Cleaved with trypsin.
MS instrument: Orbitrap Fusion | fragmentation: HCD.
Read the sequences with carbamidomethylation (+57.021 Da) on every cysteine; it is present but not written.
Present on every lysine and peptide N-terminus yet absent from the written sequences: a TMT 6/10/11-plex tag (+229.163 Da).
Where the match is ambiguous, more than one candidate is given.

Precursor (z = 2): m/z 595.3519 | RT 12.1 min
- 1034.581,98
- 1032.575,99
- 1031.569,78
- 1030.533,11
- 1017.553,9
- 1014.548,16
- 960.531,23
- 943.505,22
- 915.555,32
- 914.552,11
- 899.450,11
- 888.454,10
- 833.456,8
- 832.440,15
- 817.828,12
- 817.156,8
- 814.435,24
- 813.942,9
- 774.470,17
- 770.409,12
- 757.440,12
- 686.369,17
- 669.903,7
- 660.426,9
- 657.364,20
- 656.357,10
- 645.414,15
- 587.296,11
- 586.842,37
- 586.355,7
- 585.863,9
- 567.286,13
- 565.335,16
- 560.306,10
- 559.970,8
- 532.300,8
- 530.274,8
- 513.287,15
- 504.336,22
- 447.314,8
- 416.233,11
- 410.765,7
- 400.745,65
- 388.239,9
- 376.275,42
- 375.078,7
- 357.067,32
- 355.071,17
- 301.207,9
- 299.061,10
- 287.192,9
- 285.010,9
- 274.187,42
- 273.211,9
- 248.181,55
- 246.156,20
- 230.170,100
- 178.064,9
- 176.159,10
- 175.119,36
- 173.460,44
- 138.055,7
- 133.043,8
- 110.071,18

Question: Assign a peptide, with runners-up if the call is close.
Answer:
1. GENGVQK: 0.98

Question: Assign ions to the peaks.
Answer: 230.170: intact tag | 287.192: b1 | 376.275: y1 | 388.239: a2 | 416.233: b2 | 504.336: y2 | 530.274: b3 | 586.355: parent-H2O++ | 586.842: parent-NH3++ | 587.296: b4 | 660.426: y4 | 686.369: b5 | 757.440: y5-NH3 | 774.470: y5 | 814.435: b6